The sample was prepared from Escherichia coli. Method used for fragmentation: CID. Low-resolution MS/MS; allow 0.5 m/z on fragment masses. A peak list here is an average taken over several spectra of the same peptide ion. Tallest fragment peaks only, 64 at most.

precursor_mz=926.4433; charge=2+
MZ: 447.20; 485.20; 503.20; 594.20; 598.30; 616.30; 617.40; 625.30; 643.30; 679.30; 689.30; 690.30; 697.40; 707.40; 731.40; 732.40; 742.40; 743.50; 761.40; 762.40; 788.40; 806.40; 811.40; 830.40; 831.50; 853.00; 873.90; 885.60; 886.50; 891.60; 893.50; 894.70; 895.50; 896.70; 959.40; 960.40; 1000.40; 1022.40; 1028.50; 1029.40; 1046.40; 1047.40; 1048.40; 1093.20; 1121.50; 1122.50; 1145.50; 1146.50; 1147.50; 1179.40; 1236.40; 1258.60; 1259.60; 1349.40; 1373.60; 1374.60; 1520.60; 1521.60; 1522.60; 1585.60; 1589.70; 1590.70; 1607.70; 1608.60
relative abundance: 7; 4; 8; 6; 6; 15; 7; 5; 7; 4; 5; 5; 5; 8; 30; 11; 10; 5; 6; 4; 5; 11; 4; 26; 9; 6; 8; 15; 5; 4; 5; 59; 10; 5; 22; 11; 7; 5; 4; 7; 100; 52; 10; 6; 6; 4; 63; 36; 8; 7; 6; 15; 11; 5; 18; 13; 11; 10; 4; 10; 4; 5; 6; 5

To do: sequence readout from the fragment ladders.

Precursor m/z 926.4433, charge 2+, neutral mass 1850.872 Da.

Reading from the C-terminal end, the y series starts at water plus a proton (19.018):
y? 503.20: +484.18 = residues left unassigned
y? 616.30: +113.10 = L/I
y? 731.40: +115.10 = D
y? 830.40: +99.00 = V
y? 959.40: +129.00 = E
y? 1046.40: +87.00 = S
y? 1145.50: +99.10 = V
y? 1258.60: +113.10 = L/I
y? 1373.60: +115.00 = D
y? 1520.60: +147.00 = F
y? 1607.70: +87.10 = S
Last y ion to MH+: 244.18 = a gap that could be D + E, or F + P, or L/I + M, or M(+15.99) + P

b ions in order from the N-terminus, measured from a proton (1.007):
b? 594.20: +593.19 = residues left unassigned
b? 707.40: +113.20 = L/I
b? 806.40: +99.00 = V
b? 1022.40: +216.00 = a gap that could be C + L/I, or D + T, or E + S
b? 1121.50: +99.10 = V
b? 1236.40: +114.90 = D

Combined: [244.18]SFDLVSEVDL[484.18]. These steps give only the mass of each gap. Read L as L or I.

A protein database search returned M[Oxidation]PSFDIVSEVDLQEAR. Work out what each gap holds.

244.18 = M[Oxidation]P (calculated 244.088)
484.18 = QEAR (calculated 484.239)
Calculated mass 1850.872 Da; observed 1850.872 Da.

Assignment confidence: confident
Assigned peaks: {"485.20": "y4-H2O", "503.20": "y4", "594.20": "b5", "598.30": "y5-H2O", "616.30": "y5", "617.40": "y5 isotope", "679.30": "a6", "689.30": "b6-H2O", "707.40": "b6", "731.40": "y6", "732.40": "y6 isotope", "788.40": "b7-H2O", "806.40": "b7", "830.40": "y7", "831.50": "y7 isotope", "853.00": "y15++", "959.40": "y8", "960.40": "y8 isotope", "1022.40": "b9", "1028.50": "y9-H2O", "1029.40": "y9-NH3", "1046.40": "y9", "1047.40": "y9 isotope", "1121.50": "b10", "1122.50": "b10 isotope", "1145.50": "y10", "1146.50": "y10 isotope", "1236.40": "b11", "1258.60": "y11", "1259.60": "y11 isotope", "1373.60": "y12", "1374.60": "y12 isotope", "1520.60": "y13", "1521.60": "y13 isotope", "1590.70": "y14-NH3", "1607.70": "y14", "1608.60": "y14 isotope"}